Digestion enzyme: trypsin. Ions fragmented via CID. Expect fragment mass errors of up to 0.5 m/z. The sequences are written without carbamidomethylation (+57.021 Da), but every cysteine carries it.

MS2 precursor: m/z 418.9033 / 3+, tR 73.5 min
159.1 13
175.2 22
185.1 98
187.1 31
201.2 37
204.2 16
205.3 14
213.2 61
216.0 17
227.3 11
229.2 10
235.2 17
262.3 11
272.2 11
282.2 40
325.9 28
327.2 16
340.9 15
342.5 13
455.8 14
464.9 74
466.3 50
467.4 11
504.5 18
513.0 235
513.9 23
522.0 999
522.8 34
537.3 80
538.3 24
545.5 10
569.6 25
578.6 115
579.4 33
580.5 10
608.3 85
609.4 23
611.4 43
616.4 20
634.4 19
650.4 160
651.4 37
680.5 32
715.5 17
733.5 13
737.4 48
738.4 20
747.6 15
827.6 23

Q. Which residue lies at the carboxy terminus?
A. That is arginine (R).

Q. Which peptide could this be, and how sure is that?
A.
- VINTFTGLPHR	99%

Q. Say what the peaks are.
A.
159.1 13 n/a
175.2 22 y1
185.1 98 a2
187.1 31 n/a
201.2 37 n/a
204.2 16 n/a
205.3 14 n/a
213.2 61 b2
216.0 17 n/a
227.3 11 n/a
229.2 10 n/a
235.2 17 n/a
262.3 11 n/a
272.2 11 n/a
282.2 40 n/a
325.9 28 n/a
327.2 16 n/a
340.9 15 n/a
342.5 13 n/a
455.8 14 n/a
464.9 74 y8++
466.3 50 n/a
467.4 11 n/a
504.5 18 n/a
513.0 235 y9-H2O++
513.9 23 n/a
522.0 999 y9++
522.8 34 n/a
537.3 80 n/a
538.3 24 n/a
545.5 10 n/a
569.6 25 n/a
578.6 115 y10++
579.4 33 n/a
580.5 10 n/a
608.3 85 n/a
609.4 23 n/a
611.4 43 n/a
616.4 20 n/a
634.4 19 n/a
650.4 160 n/a
651.4 37 n/a
680.5 32 y6
715.5 17 n/a
733.5 13 n/a
737.4 48 n/a
738.4 20 n/a
747.6 15 n/a
827.6 23 y7